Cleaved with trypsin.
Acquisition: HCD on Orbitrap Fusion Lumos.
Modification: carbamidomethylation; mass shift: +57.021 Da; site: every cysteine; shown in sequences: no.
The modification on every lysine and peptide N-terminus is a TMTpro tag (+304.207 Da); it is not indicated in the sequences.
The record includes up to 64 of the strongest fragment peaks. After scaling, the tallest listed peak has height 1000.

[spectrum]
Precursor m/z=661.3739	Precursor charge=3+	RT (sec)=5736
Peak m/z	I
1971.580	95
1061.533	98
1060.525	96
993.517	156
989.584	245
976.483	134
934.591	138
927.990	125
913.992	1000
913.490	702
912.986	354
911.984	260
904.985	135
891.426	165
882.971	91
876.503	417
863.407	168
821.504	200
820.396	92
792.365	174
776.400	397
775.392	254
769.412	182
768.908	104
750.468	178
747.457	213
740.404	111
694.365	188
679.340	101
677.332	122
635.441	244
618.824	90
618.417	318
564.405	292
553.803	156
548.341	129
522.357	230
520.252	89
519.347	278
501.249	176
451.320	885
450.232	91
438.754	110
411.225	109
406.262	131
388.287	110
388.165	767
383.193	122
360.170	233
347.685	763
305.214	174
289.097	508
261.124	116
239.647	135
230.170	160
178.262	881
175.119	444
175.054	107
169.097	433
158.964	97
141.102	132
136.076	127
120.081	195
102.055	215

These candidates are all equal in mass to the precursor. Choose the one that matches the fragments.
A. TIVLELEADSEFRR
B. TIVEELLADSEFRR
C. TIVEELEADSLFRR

The answer is TIVEELLADSEFRR, option B.

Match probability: 90%
Ions assigned:
mz,ion
102.055,Imm-E
120.081,Imm-F
175.119,y1+
239.647,y3++
305.214,cleaved tag
347.685,y5++
406.262,b1+
519.347,b2+
520.252,internal SEFR
553.803,y9++
618.417,b3+
677.332,y5-NH3+
694.365,y5+
747.457,b4+
792.365,y6-NH3+
863.407,y7-NH3+
876.503,b5+
976.483,y8-NH3+
989.584,b6+
993.517,y8+